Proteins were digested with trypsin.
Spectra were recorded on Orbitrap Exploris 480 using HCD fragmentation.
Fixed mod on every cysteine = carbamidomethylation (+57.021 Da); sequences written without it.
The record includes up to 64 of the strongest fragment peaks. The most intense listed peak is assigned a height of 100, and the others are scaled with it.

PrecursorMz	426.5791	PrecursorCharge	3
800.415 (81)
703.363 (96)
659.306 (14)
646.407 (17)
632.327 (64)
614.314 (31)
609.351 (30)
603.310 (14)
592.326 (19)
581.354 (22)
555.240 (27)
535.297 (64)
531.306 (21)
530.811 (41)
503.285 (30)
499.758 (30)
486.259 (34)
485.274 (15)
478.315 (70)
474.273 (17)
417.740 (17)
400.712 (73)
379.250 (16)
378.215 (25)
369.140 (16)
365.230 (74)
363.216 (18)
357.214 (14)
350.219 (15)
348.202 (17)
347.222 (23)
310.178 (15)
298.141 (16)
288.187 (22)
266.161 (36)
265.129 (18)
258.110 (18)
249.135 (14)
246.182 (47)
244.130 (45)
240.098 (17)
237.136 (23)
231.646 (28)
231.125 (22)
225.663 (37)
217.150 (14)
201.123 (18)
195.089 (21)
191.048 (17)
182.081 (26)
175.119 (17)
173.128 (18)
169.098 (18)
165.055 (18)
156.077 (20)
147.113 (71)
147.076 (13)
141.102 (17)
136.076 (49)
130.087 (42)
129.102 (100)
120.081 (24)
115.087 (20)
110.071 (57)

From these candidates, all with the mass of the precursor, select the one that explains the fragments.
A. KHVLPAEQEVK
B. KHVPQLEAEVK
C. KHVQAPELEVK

The peptide is KHVLPAEQEVK (A). Per candidate, the matched b and y ions number 12 for A, 5 for B and 4 for C.

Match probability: 99%
Annotation:
110.071,imm(H)
129.102,y1-H2O
130.087,y1-NH3
141.102,PA-CO internal
147.113,y1
169.098,PA internal
237.136,HV internal
240.098,EQ-H2O internal
246.182,y2
249.135,b2-NH3
258.110,EQ internal
266.161,b2
288.187,b5++
298.141,PAE internal
347.222,b3-H2O
348.202,b3-NH3
350.219,HVL internal
357.214,y3-H2O
365.230,b3
400.712,y7++
478.315,b4
485.274,y4-H2O
486.259,y4-NH3
503.285,y4
555.240,PAEQE internal
614.314,y5-H2O
632.327,y5
646.407,b6
703.363,y6
800.415,y7